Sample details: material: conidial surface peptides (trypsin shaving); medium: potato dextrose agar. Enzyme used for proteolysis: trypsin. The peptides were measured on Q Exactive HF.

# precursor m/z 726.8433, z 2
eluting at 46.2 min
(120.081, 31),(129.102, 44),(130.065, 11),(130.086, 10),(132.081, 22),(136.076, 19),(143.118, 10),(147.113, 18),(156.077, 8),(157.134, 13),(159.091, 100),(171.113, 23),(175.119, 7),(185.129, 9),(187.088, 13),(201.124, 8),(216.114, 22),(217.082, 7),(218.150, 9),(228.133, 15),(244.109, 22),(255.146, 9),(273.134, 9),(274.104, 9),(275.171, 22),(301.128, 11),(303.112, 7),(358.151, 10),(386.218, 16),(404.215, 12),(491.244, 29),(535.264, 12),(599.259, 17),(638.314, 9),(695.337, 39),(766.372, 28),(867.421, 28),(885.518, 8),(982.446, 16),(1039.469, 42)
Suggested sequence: IGGWGDTAGFSEGAK [99%]
PTMs: none | Elemental formula: C64H93N17O22 | Error: +2.7 ppm | Observed mass: 1451.672 Da | Cleavage: one end was not made by the enzyme | Order not fixed by the main ion series: I1-G2
Peaks accounted for: {"120.081": "Imm-F", "129.102": "y1-H2O", "130.086": "y1-NH3", "143.118": "a2", "147.113": "y1", "159.091": "Imm-W", "171.113": "b2", "201.124": "y2-NH3", "216.114": "internal GW-CO", "217.082": "internal DT", "218.150": "y2", "228.133": "b3", "244.109": "internal GW", "274.104": "internal GDT", "275.171": "y3", "301.128": "internal GGW", "358.151": "internal GGWG", "404.215": "y4", "491.244": "y5", "638.314": "y6", "695.337": "y7", "766.372": "y8", "867.421": "y9", "982.446": "y10", "1039.469": "y11"}